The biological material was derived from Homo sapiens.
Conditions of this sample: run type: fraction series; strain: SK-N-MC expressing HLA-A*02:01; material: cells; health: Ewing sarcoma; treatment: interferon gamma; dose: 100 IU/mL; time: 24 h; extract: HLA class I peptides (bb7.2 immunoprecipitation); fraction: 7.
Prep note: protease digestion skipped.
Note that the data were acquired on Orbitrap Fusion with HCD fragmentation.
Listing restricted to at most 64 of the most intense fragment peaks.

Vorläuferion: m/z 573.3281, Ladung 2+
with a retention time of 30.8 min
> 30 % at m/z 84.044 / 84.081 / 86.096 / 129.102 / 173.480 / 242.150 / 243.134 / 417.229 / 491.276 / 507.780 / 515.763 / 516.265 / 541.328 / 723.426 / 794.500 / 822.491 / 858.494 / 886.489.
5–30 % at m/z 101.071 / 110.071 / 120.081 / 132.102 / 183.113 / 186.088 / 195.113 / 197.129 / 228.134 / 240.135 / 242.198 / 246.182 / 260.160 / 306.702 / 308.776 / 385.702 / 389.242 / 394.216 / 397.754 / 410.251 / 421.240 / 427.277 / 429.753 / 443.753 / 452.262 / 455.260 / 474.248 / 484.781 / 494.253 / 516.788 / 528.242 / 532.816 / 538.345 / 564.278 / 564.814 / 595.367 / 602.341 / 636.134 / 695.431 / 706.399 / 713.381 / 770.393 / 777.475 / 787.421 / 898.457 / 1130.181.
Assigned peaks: 84.044 = immonium Q-NH3, 84.081 = immonium K-NH3, 86.096 = immonium L/I, 101.071 = immonium Q, 132.102 = y1, 242.150 = y2-H2O, 242.198 = a2, 243.134 = y2-NH3, 260.160 = y2, 385.702 = b7-NH3²⁺, 394.216 = b7²⁺, 410.251 = b4-CH4SO, 417.229 = b3, 443.753 = b8²⁺, 474.248 = b4, 507.780 = b9²⁺, 538.345 = b5-CH4SO, 541.328 = p-CH4SO²⁺, 564.814 = p-NH3²⁺, 595.367 = b6-CH4SO, 602.341 = b5, 723.426 = b7-CH4SO, 770.393 = b7-NH3, 787.421 = b7, 822.491 = b8-CH4SO, 858.494 = a8, 886.489 = b8
Peptide: RLM(ox)GKGQVQL
Match probability: 99%
Monoisotopic mass: 1144.6387 Da | Mass error: +2.6 ppm | Intensity explained: 48% | Backbone bonds with an ion: 6 of 9 | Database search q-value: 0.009 | Species: Homo sapiens | Precursor neutral mass: 1144.642 Da | Order taken from the database: R1-M3, G6-Q7